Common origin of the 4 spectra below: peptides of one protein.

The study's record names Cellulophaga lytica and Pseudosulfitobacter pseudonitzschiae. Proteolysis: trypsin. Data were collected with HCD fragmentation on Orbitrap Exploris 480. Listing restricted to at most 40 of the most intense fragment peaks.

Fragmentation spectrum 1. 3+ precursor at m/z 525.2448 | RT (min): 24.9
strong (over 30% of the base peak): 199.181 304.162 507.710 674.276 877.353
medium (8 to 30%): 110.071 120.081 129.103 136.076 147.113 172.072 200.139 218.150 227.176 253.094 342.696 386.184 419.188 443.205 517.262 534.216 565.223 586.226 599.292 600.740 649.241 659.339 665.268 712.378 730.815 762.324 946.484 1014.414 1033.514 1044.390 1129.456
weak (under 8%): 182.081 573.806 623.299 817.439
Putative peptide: IIFADHDIDDDER [very strong, 99%]
Marked peaks: {"110.071": "imm(H)", "120.081": "imm(F)", "199.181": "a2", "227.176": "b2", "253.094": "int DH", "304.162": "y2", "419.188": "y3", "507.710": "y8(2+)", "534.216": "y4", "565.223": "y9(2+)", "600.740": "y10(2+)", "649.241": "y5", "665.268": "y11-H2O(2+)", "674.276": "y11(2+)", "730.815": "y12(2+)", "762.324": "y6", "877.353": "y7", "1014.414": "y8"}
Likely co-fragmented peptide: TFHVGGIAGNISEDNKLEAK (4+), giving y1 147.113, y2 218.150, b3 386.184, b6 599.292, b7 712.378, y7 817.439, y8 946.484, y9 1033.514

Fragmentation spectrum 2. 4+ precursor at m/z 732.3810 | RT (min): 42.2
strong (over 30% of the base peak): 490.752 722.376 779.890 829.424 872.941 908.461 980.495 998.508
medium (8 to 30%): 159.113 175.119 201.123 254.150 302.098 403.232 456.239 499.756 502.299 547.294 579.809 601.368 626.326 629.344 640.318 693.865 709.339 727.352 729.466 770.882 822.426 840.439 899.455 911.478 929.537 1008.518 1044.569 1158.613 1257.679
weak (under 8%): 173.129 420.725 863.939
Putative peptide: NVAHFASIASLASVDGEVNDAEKVVLDR [very strong, 99%]
Marked peaks: {"173.129": "int SI-CO", "175.119": "y1", "201.123": "int SI", "302.098": "int DGE", "403.232": "y3", "420.725": "b8(2+)", "456.239": "b9(2+)", "490.752": "b10-H2O(2+)", "499.756": "b10(2+)", "502.299": "y4", "547.294": "b11-H2O(2+)", "579.809": "y10(2+)", "601.368": "y5", "626.326": "b13-H2O(2+)", "629.344": "y11(2+)", "640.318": "b6", "693.865": "y12(2+)", "709.339": "b7-H2O", "722.376": "y13(2+)", "727.352": "b7", "729.466": "y6", "779.890": "y14(2+)", "822.426": "b8-H2O", "829.424": "y15(2+)", "840.439": "b8", "863.939": "y16-H2O(2+)", "872.941": "y16(2+)", "899.455": "y17-H2O(2+)", "908.461": "y17(2+)", "911.478": "b9", "929.537": "y8", "980.495": "b10-H2O", "998.508": "b10", "1008.518": "y19(2+)", "1044.569": "y9", "1158.613": "y10", "1257.679": "y11"}

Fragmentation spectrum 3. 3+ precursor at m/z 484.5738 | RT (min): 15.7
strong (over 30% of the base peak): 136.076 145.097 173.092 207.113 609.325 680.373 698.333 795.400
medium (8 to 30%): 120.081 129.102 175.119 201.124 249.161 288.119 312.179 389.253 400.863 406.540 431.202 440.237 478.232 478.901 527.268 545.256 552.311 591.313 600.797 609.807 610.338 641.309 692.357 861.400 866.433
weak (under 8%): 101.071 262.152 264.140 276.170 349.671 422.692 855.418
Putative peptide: SFKDLYGNSQHR [very strong, 99%]
Marked peaks: {"101.071": "imm(Q)", "120.081": "imm(F)", "136.076": "imm(Y)", "175.119": "y1", "207.113": "a2", "264.140": "y4(2+)", "312.179": "y2", "349.671": "y6(2+)", "406.540": "y10(3+)", "422.692": "y7-NH3(2+)", "431.202": "y7(2+)", "440.237": "y3", "478.232": "b4", "478.901": "p-NH3(3+)", "527.268": "y4", "545.256": "y9(2+)", "591.313": "b5", "600.797": "y10-NH3(2+)", "641.309": "y5", "698.333": "y6", "861.400": "y7"}
Likely co-fragmented peptide: TADAGYLTR (2+), giving b2 173.092, b3 288.119, y3 389.253, y4 552.311, y6 680.373, y7 795.400, y8 866.433

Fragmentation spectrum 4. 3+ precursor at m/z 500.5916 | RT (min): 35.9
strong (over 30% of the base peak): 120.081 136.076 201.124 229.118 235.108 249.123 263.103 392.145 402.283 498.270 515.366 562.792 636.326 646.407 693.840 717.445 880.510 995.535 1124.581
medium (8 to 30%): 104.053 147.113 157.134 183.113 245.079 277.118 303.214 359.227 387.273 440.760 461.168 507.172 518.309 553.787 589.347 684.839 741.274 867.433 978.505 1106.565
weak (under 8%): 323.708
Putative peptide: LDFEDYAMLVRK [very strong, 99%]
Marked peaks: {"104.053": "imm(M)", "120.081": "imm(F)", "136.076": "imm(Y)", "147.113": "y1", "201.124": "a2", "229.118": "b2", "235.108": "int YA", "245.079": "int ED", "249.123": "int FE-CO", "263.103": "int DF", "277.118": "int FE", "303.214": "y2", "323.708": "y5(2+)", "359.227": "y6(2+)", "392.145": "int DFE", "402.283": "y3", "440.760": "y7(2+)", "498.270": "y8(2+)", "507.172": "int DFED", "515.366": "y4", "553.787": "y9-H2O(2+)", "562.792": "y9(2+)", "636.326": "y10(2+)", "646.407": "y5", "684.839": "y11-H2O(2+)", "693.840": "y11(2+)", "717.445": "y6", "880.510": "y7", "978.505": "y8-NH3", "995.535": "y8", "1106.565": "y9-H2O", "1124.581": "y9"}

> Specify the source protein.
Co-chaperone DjlA N-terminal domain-containing protein (Celly_1748, F0RBF0, Cellulophaga lytica).

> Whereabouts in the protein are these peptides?
SFKDLYGNSQHR (2-13), NVAHFASIASLASVDGEVNDAEKVVLDR (15-42), IIFADHDIDDDER (85-97), LDFEDYAMLVRK (129-140).

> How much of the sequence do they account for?
Coverage by residue: 65 of 140 (46%).